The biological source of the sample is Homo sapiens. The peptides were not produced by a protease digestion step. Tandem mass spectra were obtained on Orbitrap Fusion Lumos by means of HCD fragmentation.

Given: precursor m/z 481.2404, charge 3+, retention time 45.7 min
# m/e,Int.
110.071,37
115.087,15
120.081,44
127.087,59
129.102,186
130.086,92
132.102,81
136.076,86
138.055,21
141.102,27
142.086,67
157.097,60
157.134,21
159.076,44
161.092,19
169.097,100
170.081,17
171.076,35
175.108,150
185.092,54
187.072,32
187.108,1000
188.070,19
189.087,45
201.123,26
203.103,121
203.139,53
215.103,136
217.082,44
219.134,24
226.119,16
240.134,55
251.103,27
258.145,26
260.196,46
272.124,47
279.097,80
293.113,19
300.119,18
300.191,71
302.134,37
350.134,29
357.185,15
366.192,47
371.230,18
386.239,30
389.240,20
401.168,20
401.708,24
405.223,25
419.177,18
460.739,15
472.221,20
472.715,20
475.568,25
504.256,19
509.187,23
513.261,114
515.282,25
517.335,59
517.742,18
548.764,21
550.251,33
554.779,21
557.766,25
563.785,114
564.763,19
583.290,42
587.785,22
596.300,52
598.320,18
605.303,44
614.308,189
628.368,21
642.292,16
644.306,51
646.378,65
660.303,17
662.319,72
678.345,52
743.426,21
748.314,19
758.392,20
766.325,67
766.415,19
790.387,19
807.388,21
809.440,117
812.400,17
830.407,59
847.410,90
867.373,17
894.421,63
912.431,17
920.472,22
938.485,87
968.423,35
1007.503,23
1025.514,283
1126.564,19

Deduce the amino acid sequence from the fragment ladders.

Precursor m/z = 481.2404, charge = 3+, neutral mass = 1440.699 Da.

y ions: C-terminus first, starting mass water plus a proton (19.018):
y1 132.102: +113.084 = L/I
y2 260.196: +128.094 = K
y3 389.240: +129.044 = E
y4 517.335: +128.095 = K
y5 646.378: +129.043 = E
y6 809.440: +163.062 = Y
y7 938.485: +129.045 = E
y8 1025.514: +87.029 = S
y9 1126.564: +101.050 = T
Whole peptide (MH+) minus the last y ion: 315.14 = unidentified residues

What the steps support is [315.14 Da]TSEYEKEKL; they leave the rest open. I and L are not distinguished.

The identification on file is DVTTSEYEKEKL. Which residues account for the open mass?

DVT weighs 315.143, for the gap of 315.14.
Peptide mass: 1440.698 Da (calculated).

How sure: secure
Ions assigned: 187.108 -> a2, 1025.514 -> y8, 614.308 -> y10++, 175.108 -> internal TT-CO, 215.103 -> b2, 203.103 -> internal TT, 809.440 -> y6, 563.785 -> y9++, 513.261 -> y8++, 938.485 -> y7, 136.076 -> immonium Y, 132.102 -> y1, 646.378 -> y5, 517.335 -> y4, 240.134 -> internal EK-H2O, 185.092 -> internal TT-H2O, 260.196 -> y2, 189.087 -> internal TS, 605.303 -> y10-H2O++, 217.082 -> internal SE, 171.076 -> internal TS-H2O, 550.251 -> internal EYEK, 386.239 -> internal KEK, 258.145 -> internal EK, 201.123 -> internal VT, 405.223 -> y6++, 515.282 -> internal EKEK, 475.568 -> p-NH3+++, 1007.503 -> y8-H2O, 509.187 -> internal SEYE, 920.472 -> y7-H2O, 554.779 -> y9-H2O++, 628.368 -> y5-H2O, 389.240 -> y3, 504.256 -> y8-H2O++, 161.092 -> internal TS-CO, 1126.564 -> y9, 293.113 -> internal EY, 419.177 -> internal TTSE, 371.230 -> y3-H2O, 460.739 -> y7-H2O++